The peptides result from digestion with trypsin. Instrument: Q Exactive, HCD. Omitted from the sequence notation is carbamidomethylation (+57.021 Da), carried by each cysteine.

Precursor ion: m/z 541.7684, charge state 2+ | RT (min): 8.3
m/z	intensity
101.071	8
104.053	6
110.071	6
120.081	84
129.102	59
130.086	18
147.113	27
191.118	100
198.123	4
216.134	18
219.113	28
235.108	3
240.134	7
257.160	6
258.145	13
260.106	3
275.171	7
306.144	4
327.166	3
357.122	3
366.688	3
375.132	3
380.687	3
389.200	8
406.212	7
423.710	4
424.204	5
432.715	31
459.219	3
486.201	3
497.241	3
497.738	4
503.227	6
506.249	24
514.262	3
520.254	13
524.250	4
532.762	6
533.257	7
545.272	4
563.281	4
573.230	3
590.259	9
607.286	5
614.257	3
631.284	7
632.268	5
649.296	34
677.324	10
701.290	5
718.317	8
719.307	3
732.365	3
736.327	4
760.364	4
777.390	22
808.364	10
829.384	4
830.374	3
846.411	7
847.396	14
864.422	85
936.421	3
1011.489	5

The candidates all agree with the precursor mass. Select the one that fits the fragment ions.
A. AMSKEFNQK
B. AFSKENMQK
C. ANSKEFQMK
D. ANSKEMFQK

It's B: AFSKENMQK.

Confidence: very high, 99%
Peak assignments:
imm Q: 101.071
imm M: 104.053
imm F: 120.081
y1-H2O: 129.102
y1-NH3: 130.086
y1: 147.113
a2: 191.118
SK-H2O internal: 198.123
SK internal: 216.134
b2: 219.113
FS internal: 235.108
y2-H2O: 257.160
y2-NH3: 258.145
MQ internal: 260.106
y2: 275.171
b3: 306.144
ENM-H2O internal: 357.122
ENM internal: 375.132
y6-NH3²⁺: 380.687
y6²⁺: 389.200
y3: 406.212
y7-H2O²⁺: 423.710
y7-NH3²⁺: 424.204
y7²⁺: 432.715
SKEN internal: 459.219
y8-H2O²⁺: 497.241
y8-NH3²⁺: 497.738
y4-NH3: 503.227
y8²⁺: 506.249
y4: 520.254
precursor-H2O²⁺: 532.762
precursor-NH3²⁺: 533.257
b5-H2O: 545.272
b5: 563.281
y5-H2O: 631.284
y5-NH3: 632.268
y5: 649.296
b6: 677.324
y6-NH3: 760.364
y6: 777.390
b7: 808.364
y7-H2O: 846.411
y7-NH3: 847.396
y7: 864.422
b8: 936.421
y8: 1011.489